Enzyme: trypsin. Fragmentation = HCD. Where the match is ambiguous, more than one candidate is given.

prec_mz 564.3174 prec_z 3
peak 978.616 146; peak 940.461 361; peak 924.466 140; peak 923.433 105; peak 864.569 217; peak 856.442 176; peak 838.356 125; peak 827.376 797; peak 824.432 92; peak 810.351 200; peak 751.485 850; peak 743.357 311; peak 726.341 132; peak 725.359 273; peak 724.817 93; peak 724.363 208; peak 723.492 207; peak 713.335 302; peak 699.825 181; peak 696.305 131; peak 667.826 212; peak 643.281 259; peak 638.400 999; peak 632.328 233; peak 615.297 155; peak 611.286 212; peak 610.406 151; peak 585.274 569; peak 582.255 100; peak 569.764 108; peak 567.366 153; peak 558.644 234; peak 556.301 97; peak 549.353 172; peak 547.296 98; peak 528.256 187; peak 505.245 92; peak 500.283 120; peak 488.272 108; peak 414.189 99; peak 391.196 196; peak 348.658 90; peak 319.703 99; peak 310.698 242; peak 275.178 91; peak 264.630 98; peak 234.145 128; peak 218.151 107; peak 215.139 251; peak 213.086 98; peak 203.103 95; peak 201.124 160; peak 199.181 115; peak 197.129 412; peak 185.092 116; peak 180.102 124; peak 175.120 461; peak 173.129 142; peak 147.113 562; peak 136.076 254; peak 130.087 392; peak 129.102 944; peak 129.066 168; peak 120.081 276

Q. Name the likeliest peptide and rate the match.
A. RVPLTALLNQGHSER (0.99)

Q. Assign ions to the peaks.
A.
120.081,b2-NH3++
175.120,y1+
197.129,internal VP
215.139,internal LT
264.630,y4++
275.178,b5-H2O++
310.698,b6-H2O++
319.703,b6++
348.658,y6-NH3++
391.196,y3+
414.189,y7++
528.256,y4+
549.353,b5-H2O+
558.644,precursor-NH3+++
567.366,b5+
585.274,y5+
610.406,a6+
638.400,b6+
696.305,y6-NH3+
713.335,y6+
723.492,a7+
751.485,b7+
810.351,y7-NH3+
827.376,y7+
864.569,b8+
923.433,y8-NH3+
940.461,y8+
978.616,b9+

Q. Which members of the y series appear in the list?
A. y1, y3, y4, y5, y6, y7 and y8.

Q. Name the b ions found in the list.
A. b5, b6, b7, b8 and b9.

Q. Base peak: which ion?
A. The identity of the m/z 638.400 peak is b6+: the first 6 residues (RVPLTA), charge 1+.

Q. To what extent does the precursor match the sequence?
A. That is an error of +1.7 ppm, since the calculated m/z is 564.3164.